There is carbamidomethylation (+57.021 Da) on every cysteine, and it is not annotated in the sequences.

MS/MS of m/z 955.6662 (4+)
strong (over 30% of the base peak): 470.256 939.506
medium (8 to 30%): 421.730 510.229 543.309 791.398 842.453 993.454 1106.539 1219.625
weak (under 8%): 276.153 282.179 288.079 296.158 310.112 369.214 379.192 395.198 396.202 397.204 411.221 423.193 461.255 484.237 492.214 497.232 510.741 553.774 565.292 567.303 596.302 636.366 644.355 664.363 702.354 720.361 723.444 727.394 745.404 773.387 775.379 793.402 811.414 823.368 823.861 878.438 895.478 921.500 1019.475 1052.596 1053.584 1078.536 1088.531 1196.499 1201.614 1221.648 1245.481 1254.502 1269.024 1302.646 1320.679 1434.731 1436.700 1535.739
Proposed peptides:
  GHDLSPLASDILTNTS[+79.9663]GS[+79.9663]M[+15.9949]DEGDDYLPPTTPAVEK: 0.40
  GHDLSPLASDILTNTS[+79.9663]GSM[+15.9949]DEGDDY[+79.9663]LPPTTPAVEK: 0.15
  GHDLSPLASDILTNTSGS[+79.9663]M[+15.9949]DEGDDY[+79.9663]LPPTTPAVEK: 0.15
  GHDLSPLASDILTNT[+79.9663]S[+79.9663]GSM[+15.9949]DEGDDYLPPTTPAVEK: 0.10
The site of the modification is ambiguous.
Precursor neutral mass: 3818.636 Da
Assigned peaks (best match): 276.153 y2, 282.179 int. PLA, 288.079 int. GDD, 296.158 int. PPT, 310.112 b3, 395.198 a4, 396.202 b8++, 397.204 int. PPTT, 421.730 y8++, 423.193 b4, 461.255 y9-H2O++, 470.256 y9++, 484.237 int. PLASD, 492.214 b5-H2O, 497.232 b10++, 510.229 b5, 543.309 y5, 553.774 b11++, 565.292 int. PPTTPA, 644.355 y6, 702.354 b7-H2O, 720.361 b7, 727.394 y7-H2O, 745.404 y7, 773.387 b8-H2O, 791.398 b8, 842.453 y8, 878.438 b9, 921.500 y9-H2O, 939.506 y9, 993.454 b10, 1052.596 y10, 1078.536 a11, 1088.531 b11-H2O, 1106.539 b11, 1201.614 b12-H2O, 1219.625 b12, 1302.646 b13-H2O, 1320.679 b13

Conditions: Species listed for the study: Macaca mulatta and Rattus norvegicus. The peptides come from proteins digested with trypsin. Instrument for these spectra: Q Exactive.